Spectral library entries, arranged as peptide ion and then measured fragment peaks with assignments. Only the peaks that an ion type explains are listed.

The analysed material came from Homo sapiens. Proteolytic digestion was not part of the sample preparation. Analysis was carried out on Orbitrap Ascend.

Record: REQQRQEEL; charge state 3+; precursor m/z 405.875
132.102[160] <y1>
243.134[67] <y2-H2O>
286.152[65] <b2>
341.175[48] <b5-NH3^2>
414.217[26] <b3>
521.740[32] <y8-NH3^2>
525.244[48] <b4-NH3>
533.756[50] <b8-H2O^2>
542.265[93] <b4>
698.367[211] <b5>
826.430[279] <b6>
927.476[443] <a7>
938.439[210] <b7-NH3>
955.472[733] <b7>
1056.520[999] <a8>
1084.510[878] <b8>
Reliability: confident, 99%

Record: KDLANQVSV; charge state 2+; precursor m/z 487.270
118.086[96] <y1>
187.108[114] <y2-H2O>
205.118[843] <y2>
243.110[93] <int. NQ>
244.129[35] <b2>
271.650[58] <b5^2>
299.172[27] <int. LAN>
314.147[32] <int. ANQ>
315.166[27] <int. QVS>
339.202[29] <b3-H2O>
342.177[38] <int. NQV>
357.213[103] <b3>
385.214[30] <b7^2>
410.239[27] <b4-H2O>
413.215[44] <int. ANQV>
427.230[30] <int. LANQ>
428.251[141] <b4>
525.269[92] <b5-NH3>
542.295[175] <b5>
652.347[45] <b6-H2O>
653.327[328] <b6-NH3>
670.352[999] <b6>
741.423[74] <a7>
751.408[70] <b7-H2O>
752.394[223] <b7-NH3>
769.421[732] <b7>
838.441[114] <b8-H2O>
839.431[105] <b8-NH3>
856.453[417] <b8>
Reliability: confident, 99%

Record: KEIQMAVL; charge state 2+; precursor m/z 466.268
132.102[358] <y1>
231.170[181] <y2>
240.135[55] <b2-H2O>
371.230[74] <b3>
482.262[55] <b4-NH3>
499.288[346] <b4>
613.302[78] <b5-NH3>
630.328[580] <b5>
673.372[50] <a6>
683.354[77] <b6-H2O>
684.337[200] <b6-NH3>
701.366[999] <b6>
772.438[54] <a7>
782.421[55] <b7-H2O>
783.407[129] <b7-NH3>
800.435[588] <b7>
Reliability: confident, 99%

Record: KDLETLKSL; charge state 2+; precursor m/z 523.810
132.102[249] <y1>
201.124[57] <y2-H2O>
219.134[132] <y2>
227.103[87] <b2-NH3>
340.187[52] <b3-NH3>
347.229[37] <y3>
587.304[42] <b5>
682.377[44] <b6-H2O>
690.404[34] <y6>
700.387[154] <b6>
803.487[49] <y7>
828.485[173] <b7>
915.515[91] <b8>
918.518[87] <y8>
1046.610[999] <precursor>
Reliability: confident, 99%

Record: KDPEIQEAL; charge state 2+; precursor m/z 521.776
132.102[225] <y1>
203.139[151] <y2>
227.102[117] <b2-NH3>
244.129[94] <b2>
258.108[98] <int. QE>
314.171[36] <y3-H2O>
329.146[47] <int. QEA>
340.186[64] <int. PEI>
356.188[62] <b6^2>
442.231[39] <y4-H2O>
470.226[115] <b4>
565.296[45] <b5-H2O>
583.309[333] <b5>
597.289[77] <int. PEIQE>
668.327[38] <int. PEIQEA>
711.367[259] <b6>
823.391[43] <b7-NH3>
840.411[999] <b7>
894.424[59] <b8-NH3>
911.450[470] <b8>
Reliability: confident, 99%